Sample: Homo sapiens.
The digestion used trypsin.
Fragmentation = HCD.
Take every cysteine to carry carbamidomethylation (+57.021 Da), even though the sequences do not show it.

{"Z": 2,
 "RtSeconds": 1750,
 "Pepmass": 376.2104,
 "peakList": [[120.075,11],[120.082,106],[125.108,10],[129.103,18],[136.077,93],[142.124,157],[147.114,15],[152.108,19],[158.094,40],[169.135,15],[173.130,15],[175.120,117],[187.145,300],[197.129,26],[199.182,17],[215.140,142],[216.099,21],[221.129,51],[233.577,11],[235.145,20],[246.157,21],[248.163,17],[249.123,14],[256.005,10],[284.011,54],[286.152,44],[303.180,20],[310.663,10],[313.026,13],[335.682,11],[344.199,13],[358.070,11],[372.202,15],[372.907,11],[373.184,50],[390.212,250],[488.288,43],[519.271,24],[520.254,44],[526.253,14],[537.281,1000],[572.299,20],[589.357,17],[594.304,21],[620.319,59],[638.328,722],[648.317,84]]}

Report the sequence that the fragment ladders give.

In neutral form, the 2+ precursor at m/z 376.2104 has a mass of 750.406 Da.

y series, read from the C-terminus, starting from water plus a proton (19.018):
y1 175.120: +156.102 = R
y2 303.180: +128.060 = Q
y3 390.212: +87.032 = S
y4 537.281: +147.069 = F
y5 638.328: +101.047 = T
Final y -> MH+: 113.09 = L/I

We match the spectrum to ITFSQR, calculated mass 750.402 Da. The masses do not tell L from I, so that choice is not read from the ladders.

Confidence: very strong
Peak assignments: 175.12 -> y1, 303.18 -> y2, 390.21 -> y3, 537.28 -> y4, 638.33 -> y5, 215.14 -> b2, 158.09 -> y1-NH3, 286.15 -> y2-NH3, 372.20 -> y3-H2O, 373.18 -> y3-NH3, 519.27 -> y4-H2O, 520.25 -> y4-NH3, 620.32 -> y5-H2O, 310.66 -> y5-H2O(2+), 197.13 -> b2-H2O, 344.20 -> b3-H2O, 187.15 -> a2, 216.10 -> int(SQ), 221.13 -> int(TF-CO), 249.12 -> int(TF), 120.08 -> imm. F